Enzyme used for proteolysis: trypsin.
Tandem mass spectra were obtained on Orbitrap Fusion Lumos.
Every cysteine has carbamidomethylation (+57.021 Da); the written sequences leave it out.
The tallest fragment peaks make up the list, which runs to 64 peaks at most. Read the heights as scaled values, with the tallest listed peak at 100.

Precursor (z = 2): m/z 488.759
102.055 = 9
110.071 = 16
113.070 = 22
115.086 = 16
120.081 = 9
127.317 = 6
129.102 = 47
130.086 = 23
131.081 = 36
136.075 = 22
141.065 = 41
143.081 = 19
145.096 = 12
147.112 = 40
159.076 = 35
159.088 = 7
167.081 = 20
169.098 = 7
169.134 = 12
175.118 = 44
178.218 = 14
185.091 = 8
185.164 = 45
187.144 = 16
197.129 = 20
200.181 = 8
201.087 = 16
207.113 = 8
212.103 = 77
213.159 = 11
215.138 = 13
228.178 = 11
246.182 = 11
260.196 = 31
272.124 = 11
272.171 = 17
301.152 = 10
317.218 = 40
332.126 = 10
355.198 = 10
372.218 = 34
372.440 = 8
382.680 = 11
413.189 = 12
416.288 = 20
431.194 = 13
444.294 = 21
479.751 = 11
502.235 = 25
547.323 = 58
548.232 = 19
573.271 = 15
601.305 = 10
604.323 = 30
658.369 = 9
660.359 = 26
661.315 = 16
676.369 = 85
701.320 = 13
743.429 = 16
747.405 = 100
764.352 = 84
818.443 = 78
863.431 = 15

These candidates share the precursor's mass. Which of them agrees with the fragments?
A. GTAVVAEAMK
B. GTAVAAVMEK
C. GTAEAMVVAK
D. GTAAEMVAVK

(D)

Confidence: 99%
Assigned peaks: 747.405: y7; 676.369: y6; 818.443: y8; 212.103: b3-H2O; 547.323: y5; 129.102: y1-H2O; 141.065: b2-H2O; 317.218: y3; 147.112: y1; 131.081: a2; 159.076: b2; 130.086: y1-NH3; 416.288: y4; 143.081: int(AA); 115.086: int(AA-CO); 201.087: int(AE); 431.194: int(AEMV); 272.124: int(AAE); 246.182: y2; 479.751: parent-H2O(2+); 332.126: int(AEM); 301.152: b4; 102.055: imm E